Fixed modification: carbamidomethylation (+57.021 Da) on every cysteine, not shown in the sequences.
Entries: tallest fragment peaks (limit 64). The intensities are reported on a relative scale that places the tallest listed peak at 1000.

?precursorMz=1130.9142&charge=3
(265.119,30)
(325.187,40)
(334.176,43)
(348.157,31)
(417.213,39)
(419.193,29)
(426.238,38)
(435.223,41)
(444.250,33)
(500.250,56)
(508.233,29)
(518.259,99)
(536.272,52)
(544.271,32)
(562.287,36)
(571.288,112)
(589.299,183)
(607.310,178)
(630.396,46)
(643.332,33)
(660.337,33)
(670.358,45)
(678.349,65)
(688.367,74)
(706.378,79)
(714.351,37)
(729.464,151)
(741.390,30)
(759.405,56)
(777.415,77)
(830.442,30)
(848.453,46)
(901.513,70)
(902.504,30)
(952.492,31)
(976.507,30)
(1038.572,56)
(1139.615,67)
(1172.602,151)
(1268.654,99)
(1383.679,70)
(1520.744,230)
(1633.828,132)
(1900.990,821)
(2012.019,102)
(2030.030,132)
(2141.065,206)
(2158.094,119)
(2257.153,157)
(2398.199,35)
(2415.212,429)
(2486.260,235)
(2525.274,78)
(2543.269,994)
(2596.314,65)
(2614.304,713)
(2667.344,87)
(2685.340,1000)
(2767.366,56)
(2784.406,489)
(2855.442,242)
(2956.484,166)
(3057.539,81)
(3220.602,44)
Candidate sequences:
1. AVYTTAVAAGAASVQEPGLLHDETHGDVATAVIR 99%
Modified residues: none
Formula: C147H236N42O50
Theoretical neutral mass: 3389.7215 Da
Explained intensity: 92%
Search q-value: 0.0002
Precursor neutral mass: 3389.721 Da
Order taken from the database: A1-V2, P17-L19, G26-D27, A29-R34
Fragment ions: {"y27": 2685.340, "y25": 2543.269, "y18": 1900.990, "y26": 2614.304, "y28": 2784.406, "y23": 2415.212, "y29": 2855.442, "y24": 2486.260, "y14": 1520.744, "y20-NH3": 2141.065, "b6-H2O": 589.299, "b6": 607.310, "y30": 2956.484, "y21": 2257.153, "y22^2": 1172.602, "y7": 729.464, "y15": 1633.828, "y19": 2030.030, "y20": 2158.094, "y19-H2O": 2012.019, "y12": 1268.654, "b5-H2O": 518.259, "y27-H2O": 2667.344, "y31": 3057.539, "b7": 706.378, "y25-H2O": 2525.274, "b8": 777.415, "b7-H2O": 688.367, "y13": 1383.679, "y9": 901.513, "y11": 1139.615, "y26-H2O": 2596.314, "y10": 1038.572, "b8-H2O": 759.405, "y28-NH3": 2767.366, "b5": 536.272, "b9": 848.453, "y6": 630.396, "y32": 3220.602, "b3": 334.176, "b4": 435.223, "b4-H2O": 417.213, "y23-NH3": 2398.199, "YT internal": 265.119, "b11": 976.507, "b9-H2O": 830.442}

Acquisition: Species of origin: Verticillium dahliae JR2. The sample: strain: JR2; material: mycelium; medium: simulated xylem medium; time: 2 days; extract: GFP pull-down eluate. The digesting enzyme was trypsin. Instrument | Q Exactive HF. Processing: isotope clusters collapsed and converted to charge 1; other peaks left as measured.